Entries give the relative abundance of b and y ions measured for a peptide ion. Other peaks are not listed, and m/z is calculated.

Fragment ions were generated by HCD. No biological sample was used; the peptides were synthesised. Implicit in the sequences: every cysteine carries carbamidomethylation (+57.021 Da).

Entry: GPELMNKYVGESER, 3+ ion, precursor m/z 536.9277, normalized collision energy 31
155.081 [10] (b2)
175.119 [6] (y1)
284.124 [15] (b3)
304.162 [1] (y2)
338.667 [1] (y6^2)
391.194 [11] (y3)
397.208 [5] (b4)
484.246 [1] (y8^2)
520.236 [9] (y4)
528.249 [6] (b5)
541.267 [9] (y9^2)
545.273 [1] (b10^2)
577.258 [100] (y5)
606.788 [9] (y10^2)
663.330 [3] (y11^2)
676.326 [29] (y6)
727.851 [1] (y12^2)
770.387 [6] (b7)
839.389 [20] (y7)
933.450 [13] (b8)
967.484 [1] (y8)
1081.527 [3] (y9)

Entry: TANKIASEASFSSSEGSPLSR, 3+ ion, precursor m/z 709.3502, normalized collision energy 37
173.092 [20] (b2)
175.119 [23] (y1)
208.119 [2] (b4^2)
236.648 [7] (y4^2)
262.151 [11] (y2)
280.164 [3] (y5^2)
287.135 [7] (b3)
375.235 [4] (y3)
408.217 [7] (b8^2)
415.230 [9] (b4)
443.735 [4] (b9^2)
472.288 [47] (y4)
487.251 [5] (b10^2)
528.314 [15] (b5)
559.320 [18] (y5)
599.351 [18] (b6)
604.301 [2] (b12^2)
616.341 [100] (y6)
686.383 [9] (b7)
691.333 [2] (b14^2)
745.384 [43] (y7)
815.426 [13] (b8)
832.416 [54] (y8)
856.410 [2] (y17^2)
886.463 [9] (b9)
919.448 [50] (y9)
920.458 [22] (y18^2)
973.495 [13] (b10)
1006.480 [48] (y10)
1120.563 [2] (b11)
1153.548 [7] (y11)
1240.580 [4] (y12)

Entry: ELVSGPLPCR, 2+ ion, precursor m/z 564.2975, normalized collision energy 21
175.119 [2] (y1)
243.134 [48] (b2)
321.673 [7] (y5^2)
335.150 [2] (y2)
342.202 [28] (b3)
350.184 [6] (y6^2)
393.700 [19] (y7^2)
429.234 [10] (b4)
432.202 [72] (y3)
443.234 [31] (y8^2)
486.256 [11] (b5)
499.776 [2] (y9^2)
545.286 [2] (y4)
642.339 [56] (y5)
696.393 [10] (b7)
699.361 [51] (y6)
786.393 [100] (y7)
885.461 [33] (y8)

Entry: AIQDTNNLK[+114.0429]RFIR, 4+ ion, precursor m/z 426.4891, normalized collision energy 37
175.119 [100] (y1)
185.128 [23] (b2)
288.203 [24] (y2)
296.190 [25] (y4^2)
417.259 [26] (y5^2)
435.271 [28] (y3)
473.801 [40] (y6^2)
530.822 [69] (y7^2)
587.844 [49] (y8^2)
638.368 [64] (y9^2)
695.881 [40] (y10^2)
759.910 [8] (y11^2)

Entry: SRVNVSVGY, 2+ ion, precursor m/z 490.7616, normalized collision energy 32
182.081 [100] (y1)
239.103 [90] (y2)
244.140 [3] (b2)
278.664 [1] (b5^2)
322.180 [7] (b6^2)
338.171 [4] (y3)
343.209 [1] (b3)
400.225 [1] (b8^2)
425.203 [1] (y4)
457.252 [14] (b4)
556.320 [25] (b5)
643.352 [70] (b6)
742.421 [65] (b7)
799.442 [56] (b8)

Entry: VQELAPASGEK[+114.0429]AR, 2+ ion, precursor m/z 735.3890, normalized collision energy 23
228.134 [12] (b2)
357.177 [12] (b3)
465.244 [3] (y8^2)
470.261 [10] (b4)
541.298 [32] (b5)
621.826 [6] (y11^2)
674.358 [4] (y5)
685.855 [3] (y12^2)
709.388 [1] (b7)
761.390 [4] (y6)
796.420 [1] (b8)
832.427 [2] (y7)
929.480 [100] (y8)
1000.517 [22] (y9)
1113.601 [8] (y10)
1242.644 [11] (y11)

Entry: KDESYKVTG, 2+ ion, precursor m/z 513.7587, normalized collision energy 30
177.087 [100] (y2)
244.129 [16] (b2)
276.155 [10] (y3)
373.172 [10] (b3)
376.185 [9] (b6^2)
404.250 [11] (y4)
425.719 [35] (b7^2)
476.243 [31] (b8^2)
567.314 [6] (y5)
623.267 [31] (b5)
654.346 [16] (y6)
751.362 [52] (b6)
783.388 [14] (y7)
850.430 [47] (b7)
898.415 [40] (y8)